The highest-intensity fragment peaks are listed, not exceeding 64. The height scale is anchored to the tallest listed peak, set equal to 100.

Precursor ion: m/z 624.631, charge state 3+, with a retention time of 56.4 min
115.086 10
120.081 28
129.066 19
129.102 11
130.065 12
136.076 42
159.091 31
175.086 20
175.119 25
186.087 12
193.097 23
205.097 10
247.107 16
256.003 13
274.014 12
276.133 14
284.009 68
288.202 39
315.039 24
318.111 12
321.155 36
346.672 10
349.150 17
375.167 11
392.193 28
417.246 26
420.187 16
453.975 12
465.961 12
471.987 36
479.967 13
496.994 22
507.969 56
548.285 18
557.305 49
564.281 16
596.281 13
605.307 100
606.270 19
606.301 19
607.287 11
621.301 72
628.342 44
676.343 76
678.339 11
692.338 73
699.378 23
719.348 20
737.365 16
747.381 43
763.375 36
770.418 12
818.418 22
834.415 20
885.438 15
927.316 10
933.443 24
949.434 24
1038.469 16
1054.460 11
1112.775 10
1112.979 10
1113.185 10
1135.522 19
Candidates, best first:
1. GAGYAGFLWDAAAGM(ox)ELR (prob. 99%)
Modified residues: oxidation on M15 | Calculated mass: 1870.8672 Da | Matched intensity: 51% | Bonds covered: 14 of 17 | Source protein: Endonuclease/exonuclease/phosphatase family domain-containing protein 1 (EEPD1, Q7L9B9) | Position in protein: 348-365 | Precursor neutral mass: 1870.871 Da
Explained peaks: 175.119: y1; 288.202: y2; 417.246: y3; 564.281: y4; 621.301: y5; 692.338: y6; 346.672: y6²⁺; 763.375: y7; 834.415: y8; 949.434: y9; 1135.522: y10; 129.066: b2; 186.087: b3; 349.150: b4; 420.187: b5; 737.365: b8; 1038.469: b10; 557.305: y5-CH4SO; 628.342: y6-CH4SO; 699.378: y7-CH4SO; 770.418: y8-CH4SO; 885.438: y9-CH4SO; 606.270: b7-H2O; 719.348: b8-H2O; 321.155: a4; 392.193: a5; 276.133: AGF internal; 120.081: imm. F; 136.076: imm. Y; 159.091: imm. W

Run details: organism=Homo sapiens. The digestion used trypsin. Tandem mass spectra were obtained by HCD.